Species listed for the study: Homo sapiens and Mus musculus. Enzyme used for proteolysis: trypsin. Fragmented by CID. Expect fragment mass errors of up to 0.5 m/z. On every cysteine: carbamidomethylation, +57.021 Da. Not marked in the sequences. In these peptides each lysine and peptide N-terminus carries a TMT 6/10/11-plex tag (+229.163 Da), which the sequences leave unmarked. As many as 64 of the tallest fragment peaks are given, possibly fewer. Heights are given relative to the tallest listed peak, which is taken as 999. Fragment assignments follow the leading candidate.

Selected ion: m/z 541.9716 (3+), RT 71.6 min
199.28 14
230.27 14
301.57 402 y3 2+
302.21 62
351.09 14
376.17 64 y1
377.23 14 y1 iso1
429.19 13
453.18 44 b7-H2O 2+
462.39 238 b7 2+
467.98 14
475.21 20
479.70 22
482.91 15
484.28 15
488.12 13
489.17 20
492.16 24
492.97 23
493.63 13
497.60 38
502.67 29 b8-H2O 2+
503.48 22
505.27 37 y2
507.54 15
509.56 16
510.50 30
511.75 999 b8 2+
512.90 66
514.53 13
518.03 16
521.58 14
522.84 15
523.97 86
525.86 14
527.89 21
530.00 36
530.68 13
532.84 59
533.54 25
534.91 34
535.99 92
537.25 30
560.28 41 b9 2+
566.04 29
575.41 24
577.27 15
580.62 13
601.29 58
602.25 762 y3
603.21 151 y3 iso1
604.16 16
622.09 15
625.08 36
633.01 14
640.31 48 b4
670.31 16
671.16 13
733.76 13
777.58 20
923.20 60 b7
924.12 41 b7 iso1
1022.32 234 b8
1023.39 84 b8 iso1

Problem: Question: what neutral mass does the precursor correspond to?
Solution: 1622.893 Da; that is (m/z − 1.00728) times 3.

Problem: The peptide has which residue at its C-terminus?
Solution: Lysine, symbol K.

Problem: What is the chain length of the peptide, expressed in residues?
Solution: Number of residues: 11.

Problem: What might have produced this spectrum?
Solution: EPPSPADVPEK
ID confidence: secure

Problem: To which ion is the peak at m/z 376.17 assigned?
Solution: You are looking at y1 at m/z 376.17, which corresponds to the last residue (K), charge 1+.

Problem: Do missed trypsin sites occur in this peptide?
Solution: Missed cleavages: none.

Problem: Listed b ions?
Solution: b4, b7, b8 and b9.